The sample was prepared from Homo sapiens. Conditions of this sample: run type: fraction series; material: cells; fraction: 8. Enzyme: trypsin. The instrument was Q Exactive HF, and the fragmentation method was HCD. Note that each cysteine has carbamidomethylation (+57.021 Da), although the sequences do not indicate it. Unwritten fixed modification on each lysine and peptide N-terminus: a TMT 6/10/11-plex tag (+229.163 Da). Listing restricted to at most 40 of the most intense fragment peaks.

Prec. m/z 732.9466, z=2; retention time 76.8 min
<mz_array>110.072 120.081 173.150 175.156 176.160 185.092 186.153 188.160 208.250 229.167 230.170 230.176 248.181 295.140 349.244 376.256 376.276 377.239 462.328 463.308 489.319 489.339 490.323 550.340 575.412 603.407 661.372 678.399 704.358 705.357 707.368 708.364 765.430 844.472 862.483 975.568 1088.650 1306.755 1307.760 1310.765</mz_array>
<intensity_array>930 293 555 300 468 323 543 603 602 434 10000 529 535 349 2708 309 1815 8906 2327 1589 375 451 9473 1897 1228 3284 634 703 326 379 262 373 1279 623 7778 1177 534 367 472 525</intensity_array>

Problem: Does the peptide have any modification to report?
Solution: None.

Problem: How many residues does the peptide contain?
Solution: Residue count: 9.

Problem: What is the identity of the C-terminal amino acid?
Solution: Lysine (K)

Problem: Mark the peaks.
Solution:
y(1) +K	376.276
y(2) +S	463.308
y(3) +S	550.340
y(4) +Q	678.399
y(5) +S	765.430
y(6) +P	862.483
y(7) +L	975.568
y(8) +L	1088.650
b(1) +F	377.239
b(2) +L	490.323
b(3) +L	603.407
y(4)-NH3	661.372
y(6)-H2O	844.472
a(1)	349.244
a(2)	462.328
a(3)	575.412
internal PS	185.092
imm(F)	120.081
tag ion	230.170

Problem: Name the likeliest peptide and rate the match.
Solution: FLLPSQSSK (99%)

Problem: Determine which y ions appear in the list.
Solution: y1, y2, y3, y4, y5, y6, y7 and y8.

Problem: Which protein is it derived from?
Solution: Pleckstrin homology domain-containing family F member 2 (PLEKHF2, Q9H8W4), residues 191 to 199.

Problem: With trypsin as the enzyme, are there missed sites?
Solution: No.

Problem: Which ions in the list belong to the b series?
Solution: b1, b2 and b3.